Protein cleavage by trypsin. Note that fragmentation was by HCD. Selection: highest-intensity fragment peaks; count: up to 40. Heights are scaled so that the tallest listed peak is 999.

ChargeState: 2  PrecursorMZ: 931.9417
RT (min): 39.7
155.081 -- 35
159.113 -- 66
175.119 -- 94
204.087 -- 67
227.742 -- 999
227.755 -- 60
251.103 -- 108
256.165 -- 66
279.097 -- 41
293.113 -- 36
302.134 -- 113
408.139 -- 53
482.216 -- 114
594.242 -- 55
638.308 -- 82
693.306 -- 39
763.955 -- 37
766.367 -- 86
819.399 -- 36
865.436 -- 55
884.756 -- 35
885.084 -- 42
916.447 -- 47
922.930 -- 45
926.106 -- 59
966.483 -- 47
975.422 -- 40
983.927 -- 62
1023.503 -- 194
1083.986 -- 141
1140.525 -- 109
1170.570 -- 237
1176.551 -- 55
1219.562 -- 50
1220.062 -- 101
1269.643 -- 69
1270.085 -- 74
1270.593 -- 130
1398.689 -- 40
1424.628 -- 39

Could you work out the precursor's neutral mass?
Subtract 1.00728 from the m/z and multiply the result by 2: 1861.869 Da.

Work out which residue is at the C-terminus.
Arginine (R).

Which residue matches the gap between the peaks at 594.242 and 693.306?
Gap: 99.064 | Match: valine (V) | Residue mass: 99.068

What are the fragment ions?
  175.119 y1 +R
  482.216 y3 +C[Carbamidomethyl]F
  638.308 y5 +GV
  766.367 y6 +Q
  865.436 y7 +V
  966.483 y8 +T
  1023.503 y9 +G
  1170.570 y10 +F
  1269.643 y11 +V
  1398.689 y12 +E
  302.134 b3 +SVD
  594.242 b5 +YE
  693.306 b6 +V
  159.113 a2
  922.930 prec-H2O++
  408.139 internal DYE

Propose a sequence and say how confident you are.
SVDYEVFGTVQGVC[Carbamidomethyl]FR (near certain)

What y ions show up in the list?
y1, y3, y5, y6, y7, y8, y9, y10, y11 and y12.

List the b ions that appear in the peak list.
b3, b5 and b6.

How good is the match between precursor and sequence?
The calculated m/z comes out at 931.9407, for an error of +1.1 ppm.